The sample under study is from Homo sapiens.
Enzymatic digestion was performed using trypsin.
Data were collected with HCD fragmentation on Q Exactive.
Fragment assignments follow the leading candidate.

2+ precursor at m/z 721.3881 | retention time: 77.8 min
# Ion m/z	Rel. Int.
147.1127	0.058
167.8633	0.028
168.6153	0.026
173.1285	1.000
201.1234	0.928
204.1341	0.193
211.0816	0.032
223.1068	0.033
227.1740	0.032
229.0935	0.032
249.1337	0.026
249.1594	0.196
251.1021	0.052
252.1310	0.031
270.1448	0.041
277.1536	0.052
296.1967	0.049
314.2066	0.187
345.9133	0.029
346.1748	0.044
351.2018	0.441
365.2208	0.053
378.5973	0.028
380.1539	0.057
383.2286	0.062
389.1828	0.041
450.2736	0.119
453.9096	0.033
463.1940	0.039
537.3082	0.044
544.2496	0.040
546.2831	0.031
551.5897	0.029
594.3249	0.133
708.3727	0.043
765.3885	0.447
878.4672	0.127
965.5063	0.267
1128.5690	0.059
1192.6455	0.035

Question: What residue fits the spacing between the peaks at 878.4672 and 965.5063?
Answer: The gap is 87.0391, which matches serine (S), residue mass 87.0320.

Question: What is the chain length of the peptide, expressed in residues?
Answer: Residues: 14.

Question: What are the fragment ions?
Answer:
- 147.1127: y1
- 204.1341: y2
- 351.2018: y3
- 450.2736: y4
- 537.3082: y5
- 594.3249: y6
- 708.3727: y7
- 765.3885: y8
- 878.4672: y9
- 965.5063: y10
- 1128.5690: y11
- 201.1234: b2
- 314.2066: b3
- 346.1748: y7-NH3++
- 296.1967: b3-H2O
- 173.1285: a2
- 223.1068: YS-CO internal
- 227.1740: LL internal
- 229.0935: GNG internal
- 249.1594: LY-CO internal
- 251.1021: YS internal
- 277.1536: LY internal

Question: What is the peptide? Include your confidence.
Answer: SLLYSIGNGSVFGK - confident, 99%

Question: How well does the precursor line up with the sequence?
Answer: Since the calculated m/z is 721.3879, the error works out to +0.3 ppm.